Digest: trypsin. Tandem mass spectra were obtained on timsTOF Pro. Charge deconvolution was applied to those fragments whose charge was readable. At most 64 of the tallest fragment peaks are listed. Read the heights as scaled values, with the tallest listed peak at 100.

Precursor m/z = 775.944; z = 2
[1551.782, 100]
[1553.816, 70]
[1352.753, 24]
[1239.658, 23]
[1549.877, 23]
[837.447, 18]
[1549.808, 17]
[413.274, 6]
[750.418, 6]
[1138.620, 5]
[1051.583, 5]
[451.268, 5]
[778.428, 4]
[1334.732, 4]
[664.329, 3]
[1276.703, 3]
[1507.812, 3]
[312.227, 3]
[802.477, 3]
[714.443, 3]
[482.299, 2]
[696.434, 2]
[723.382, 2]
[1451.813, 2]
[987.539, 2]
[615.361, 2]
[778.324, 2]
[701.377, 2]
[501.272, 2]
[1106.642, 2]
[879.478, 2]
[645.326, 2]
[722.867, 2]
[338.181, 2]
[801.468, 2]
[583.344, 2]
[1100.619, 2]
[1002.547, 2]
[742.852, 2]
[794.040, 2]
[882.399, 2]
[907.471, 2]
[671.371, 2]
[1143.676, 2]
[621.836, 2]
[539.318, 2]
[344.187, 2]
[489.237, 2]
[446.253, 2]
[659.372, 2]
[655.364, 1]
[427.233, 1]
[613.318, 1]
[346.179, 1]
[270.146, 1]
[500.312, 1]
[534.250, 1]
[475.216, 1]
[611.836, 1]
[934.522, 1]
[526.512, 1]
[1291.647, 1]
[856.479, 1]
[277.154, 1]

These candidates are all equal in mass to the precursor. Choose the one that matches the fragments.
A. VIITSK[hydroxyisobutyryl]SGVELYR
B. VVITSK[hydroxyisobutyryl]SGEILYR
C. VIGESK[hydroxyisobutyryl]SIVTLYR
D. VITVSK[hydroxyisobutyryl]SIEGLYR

Answer B: VVITSK[hydroxyisobutyryl]SGEILYR. Compare the matched b and y ions: 5 for A, 16 for B, 4 for C and 12 for D.

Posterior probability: 90%
Fragment assignments: b3 = 312.227; y2 = 338.181; b4 = 413.274; y3 = 451.268; b5-H2O = 482.299; b5 = 500.312; b6-H2O = 696.434; b6 = 714.443; y6 = 750.418; b7 = 801.468; y7 = 837.447; b9 = 987.539; y8 = 1051.583; b10 = 1100.619; y9 = 1138.620; y10 = 1239.658; y11-H2O = 1334.732; y11 = 1352.753; y12 = 1451.813